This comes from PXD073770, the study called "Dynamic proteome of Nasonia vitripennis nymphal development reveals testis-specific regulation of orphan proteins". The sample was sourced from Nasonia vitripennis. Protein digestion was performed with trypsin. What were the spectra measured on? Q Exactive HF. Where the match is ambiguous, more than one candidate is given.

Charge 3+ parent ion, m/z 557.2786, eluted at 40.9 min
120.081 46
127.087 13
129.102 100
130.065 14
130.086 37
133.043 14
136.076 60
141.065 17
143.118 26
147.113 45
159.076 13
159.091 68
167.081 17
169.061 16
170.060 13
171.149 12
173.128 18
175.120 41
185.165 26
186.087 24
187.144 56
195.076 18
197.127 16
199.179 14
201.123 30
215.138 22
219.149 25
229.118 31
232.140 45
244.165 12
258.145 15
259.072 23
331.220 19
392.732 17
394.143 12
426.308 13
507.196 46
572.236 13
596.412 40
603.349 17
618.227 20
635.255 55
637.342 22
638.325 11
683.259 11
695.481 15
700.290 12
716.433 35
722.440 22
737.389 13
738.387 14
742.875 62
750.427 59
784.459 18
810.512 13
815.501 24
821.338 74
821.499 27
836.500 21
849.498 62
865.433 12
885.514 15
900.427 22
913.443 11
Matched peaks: imm C(cam) at 133.043, imm W at 159.091, b2-NH3 at 169.061, y1 at 175.120, b2 at 186.087, y2 at 232.140, y4 at 507.196, y5-NH3 at 618.227, y5 at 635.255, b6 at 637.342, y12(2+) at 742.875, b7 at 750.427, y6 at 821.338, a8 at 821.499, b8 at 849.498
Likeliest peptide: ANPRPTIVWQC(+57.02)DGR
Est. probability: 99%
Lower-ranked matches: none
Mods: carbamidomethylation on C11
Molecular formula: C71H112N24O21S
Error: -0.9 ppm
Matched intensity: 36%
Cleavages seen: 8 of 13
Precursor neutral mass: 1668.814 Da